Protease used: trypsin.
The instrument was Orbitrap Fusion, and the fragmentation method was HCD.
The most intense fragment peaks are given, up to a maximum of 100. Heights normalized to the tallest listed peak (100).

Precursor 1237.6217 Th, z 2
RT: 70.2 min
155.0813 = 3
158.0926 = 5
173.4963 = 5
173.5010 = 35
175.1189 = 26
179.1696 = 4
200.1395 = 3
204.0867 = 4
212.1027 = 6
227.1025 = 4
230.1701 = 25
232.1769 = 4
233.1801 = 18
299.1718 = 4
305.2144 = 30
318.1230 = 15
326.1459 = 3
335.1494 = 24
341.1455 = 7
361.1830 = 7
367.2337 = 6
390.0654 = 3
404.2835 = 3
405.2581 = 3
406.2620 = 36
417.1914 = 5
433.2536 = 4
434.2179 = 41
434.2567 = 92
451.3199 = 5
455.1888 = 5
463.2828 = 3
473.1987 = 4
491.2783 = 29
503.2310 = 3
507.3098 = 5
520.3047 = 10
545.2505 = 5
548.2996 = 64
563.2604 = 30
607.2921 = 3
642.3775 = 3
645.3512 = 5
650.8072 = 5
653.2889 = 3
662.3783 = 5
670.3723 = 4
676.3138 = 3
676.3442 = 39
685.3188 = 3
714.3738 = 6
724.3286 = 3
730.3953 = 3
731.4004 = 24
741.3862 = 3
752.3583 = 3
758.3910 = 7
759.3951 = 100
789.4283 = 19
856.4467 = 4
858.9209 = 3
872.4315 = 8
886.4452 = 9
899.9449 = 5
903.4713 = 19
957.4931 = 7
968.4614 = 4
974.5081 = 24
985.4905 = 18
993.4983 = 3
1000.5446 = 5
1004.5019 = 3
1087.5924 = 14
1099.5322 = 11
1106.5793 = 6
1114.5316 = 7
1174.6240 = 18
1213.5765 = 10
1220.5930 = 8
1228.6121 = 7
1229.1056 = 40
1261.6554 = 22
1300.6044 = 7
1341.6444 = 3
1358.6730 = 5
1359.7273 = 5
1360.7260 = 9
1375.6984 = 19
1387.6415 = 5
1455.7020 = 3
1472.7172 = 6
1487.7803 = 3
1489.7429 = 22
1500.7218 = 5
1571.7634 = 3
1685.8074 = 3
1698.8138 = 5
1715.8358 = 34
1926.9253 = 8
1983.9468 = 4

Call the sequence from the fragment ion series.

Precursor m/z 1237.6217 at 2+ works out to 2473.229 Da neutral mass.

Reading from the C-terminal end, the y series starts at water plus a proton (19.018):
y1 175.1189: +156.1011 = R
y2 335.1494: +160.0305 = C(+57.02)
y3 434.2179: +99.0685 = V
y4 563.2604: +129.0425 = E
y5 676.3442: +113.0838 = L/I
y6 789.4283: +113.0841 = L/I
y7 903.4713: +114.0430 = N
y8 974.5081: +71.0368 = A
y9 1087.5924: +113.0843 = L/I
y10 1174.6240: +87.0316 = S
y11 1261.6554: +87.0314 = S
y12 1375.6984: +114.0430 = N
y13 1489.7429: +114.0445 = N
y15 1715.8358: +226.0929 = a gap that may be E + P (this step gives no order)
y17 1926.9253: +211.0895 = a gap that may be N + P (this step gives no order)
y18 1983.9468: +57.0215 = G
Last y -> MH+ (whole peptide): 490.29 = a gap that may be W, or A + D, or E + G, or S + V, after taking off the terminal +304.21 (this step gives no order)

Reading from the N-terminal end, the b series starts at a proton (1.007):
b1 434.2567: +433.2494 = E with the terminal +304.21
b2 491.2783: +57.0216 = G
b3 548.2996: +57.0213 = G
b4 645.3512: +97.0516 = P
b5 759.3951: +114.0439 = N
b6 856.4467: +97.0516 = P
b7 985.4905: +129.0438 = E
b8 1099.5322: +114.0417 = N
b9 1213.5765: +114.0443 = N
b10 1300.6044: +87.0279 = S
b11 1387.6415: +87.0371 = S
b12 1500.7218: +113.0803 = L/I
b13 1571.7634: +71.0416 = A
b14 1685.8074: +114.0440 = N

[+304.2071]-EGGPNPENNSSLANILEVC[+57.0215]R matches; calculated mass 2473.219 Da. Caveat: nothing in these steps tells L from I.

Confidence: very high, 99%
Fragment matches:
155.0813: int. GP
158.0926: y1-NH3+
175.1189: y1+
212.1027: int. PN
227.1025: int. PE
299.1718: int. LAN
305.2144: intact tag
318.1230: y2-NH3+
326.1459: int. GGPN
335.1494: y2+
341.1455: int. NPE
406.2620: a1+
417.1914: y3-NH3+
434.2179: y3+
434.2567: b1+
455.1888: int. NPEN
463.2828: a2+
491.2783: b2+
520.3047: a3+
545.2505: y4-H2O+
548.2996: b3+
563.2604: y4+
645.3512: b4+
676.3442: y5+
731.4004: a5+
741.3862: b5-H2O+
759.3951: b5+
789.4283: y6+
856.4467: b6+
886.4452: y7-NH3+
903.4713: y7+
957.4931: a7+
968.4614: b7-NH3+
974.5081: y8+
985.4905: b7+
1087.5924: y9+
1099.5322: b8+
1174.6240: y10+
1213.5765: b9+
1228.6121: parent-H2O++
1229.1056: parent-NH3++
1261.6554: y11+
1300.6044: b10+
1358.6730: y12-NH3+
1375.6984: y12+
1387.6415: b11+
1472.7172: y13-NH3+
1489.7429: y13+
1500.7218: b12+
1571.7634: b13+
1685.8074: b14+
1698.8138: y15-NH3+
1715.8358: y15+
1926.9253: y17+
1983.9468: y18+